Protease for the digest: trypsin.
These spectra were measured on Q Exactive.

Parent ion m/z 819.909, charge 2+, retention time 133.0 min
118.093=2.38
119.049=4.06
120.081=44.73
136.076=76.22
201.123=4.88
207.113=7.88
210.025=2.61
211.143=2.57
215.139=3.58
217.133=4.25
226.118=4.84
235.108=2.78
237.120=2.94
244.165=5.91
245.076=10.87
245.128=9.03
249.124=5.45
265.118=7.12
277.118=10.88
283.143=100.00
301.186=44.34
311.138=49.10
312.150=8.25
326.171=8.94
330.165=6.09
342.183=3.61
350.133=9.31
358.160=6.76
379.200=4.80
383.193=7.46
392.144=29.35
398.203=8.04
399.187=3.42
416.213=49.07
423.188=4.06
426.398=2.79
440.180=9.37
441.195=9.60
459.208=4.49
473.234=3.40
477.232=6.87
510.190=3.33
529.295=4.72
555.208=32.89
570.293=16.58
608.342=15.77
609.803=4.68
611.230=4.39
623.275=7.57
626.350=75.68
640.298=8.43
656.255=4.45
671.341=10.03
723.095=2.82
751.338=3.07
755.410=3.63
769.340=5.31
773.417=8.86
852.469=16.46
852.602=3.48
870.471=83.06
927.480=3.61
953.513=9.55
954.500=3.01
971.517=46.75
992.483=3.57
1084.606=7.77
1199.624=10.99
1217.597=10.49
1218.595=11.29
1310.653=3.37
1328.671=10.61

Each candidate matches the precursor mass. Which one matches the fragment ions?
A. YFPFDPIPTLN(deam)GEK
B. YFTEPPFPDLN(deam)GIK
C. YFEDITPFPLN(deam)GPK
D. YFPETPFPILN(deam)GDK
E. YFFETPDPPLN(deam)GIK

Candidate C: YFEDITPFPLN(deam)GPK.

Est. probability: 99%
Peak annotations: immonium F (120.081) | immonium Y (136.076) | int(PL) (211.143) | int(IT) (215.139) | int(PF-CO) (217.133) | y2 (244.165) | int(ED) (245.076) | int(PF) (245.128) | int(FE-CO) (249.124) | int(FE) (277.118) | a2 (283.143) | y3 (301.186) | b2 (311.138) | int(PLN(deam)) (326.171) | int(DIT) (330.165) | int(PFP) (342.183) | int(EDI) (358.160) | int(PLN(deam)G) (383.193) | int(FED) (392.144) | y4-H2O (398.203) | y4-NH3 (399.187) | y4 (416.213) | b3 (440.180) | int(EDIT) (459.208) | y5 (529.295) | b4 (555.208) | int(PFPLN(deam)) (570.293) | y6 (626.350) | b6 (769.340) | y7 (773.417) | y8 (870.471) | y9-H2O (953.513) | y9-NH3 (954.500) | y9 (971.517) | y10 (1084.606) | y11 (1199.624) | y12-H2O (1310.653) | y12 (1328.671)